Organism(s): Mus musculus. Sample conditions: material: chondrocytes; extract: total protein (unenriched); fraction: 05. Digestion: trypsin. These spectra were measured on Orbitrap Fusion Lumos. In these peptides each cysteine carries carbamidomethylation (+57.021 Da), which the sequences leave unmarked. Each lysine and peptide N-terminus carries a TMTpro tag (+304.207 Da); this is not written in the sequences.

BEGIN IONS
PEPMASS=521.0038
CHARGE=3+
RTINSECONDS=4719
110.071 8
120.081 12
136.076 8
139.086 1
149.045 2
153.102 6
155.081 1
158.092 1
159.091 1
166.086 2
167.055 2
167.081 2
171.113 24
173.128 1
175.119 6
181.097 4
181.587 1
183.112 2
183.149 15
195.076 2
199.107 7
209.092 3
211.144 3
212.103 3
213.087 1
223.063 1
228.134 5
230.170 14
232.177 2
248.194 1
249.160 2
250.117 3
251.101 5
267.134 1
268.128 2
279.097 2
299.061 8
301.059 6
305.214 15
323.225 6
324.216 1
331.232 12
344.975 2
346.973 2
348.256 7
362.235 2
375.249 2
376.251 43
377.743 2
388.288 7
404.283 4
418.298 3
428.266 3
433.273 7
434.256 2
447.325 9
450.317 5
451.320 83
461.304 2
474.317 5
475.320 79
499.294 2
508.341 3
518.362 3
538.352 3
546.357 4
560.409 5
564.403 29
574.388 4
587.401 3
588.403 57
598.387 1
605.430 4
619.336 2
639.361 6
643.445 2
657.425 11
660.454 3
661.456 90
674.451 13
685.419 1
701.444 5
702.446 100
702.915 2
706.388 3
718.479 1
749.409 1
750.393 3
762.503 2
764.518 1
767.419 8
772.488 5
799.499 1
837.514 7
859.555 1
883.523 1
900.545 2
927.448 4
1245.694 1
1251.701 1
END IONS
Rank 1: AVLNPTPIK
Reliability: 99%
Not ruled out: n/a
Modified residues: only the fixed ones | Chemical formula: C60[13C]14H127N13[15N]4O18 | Precursor error: -0.0 ppm | Source protein: Rho-related GTP-binding protein RhoG (Rhog, P84096) | Organism: Mus musculus | Residues whose order the peaks leave open: none
Peak identities:
b4 702.45
y3 661.46
y1 451.32
b2 475.32
b3 588.40
b1 376.25
y2 564.40
int. PT-28 171.11
int. PI-28 183.15
whole tag 305.21
a4 674.45
y3^2 331.23
a2 447.33
int. PT 199.11
a1 348.26
int. LN 228.13
a3 560.41
int. PT-18 181.10
int. PI 211.14
int. NP 212.10
b6 900.55
y4 762.50
y3-18 643.45
b4-17 685.42
y5 859.56
b6-17 883.52
b5 799.50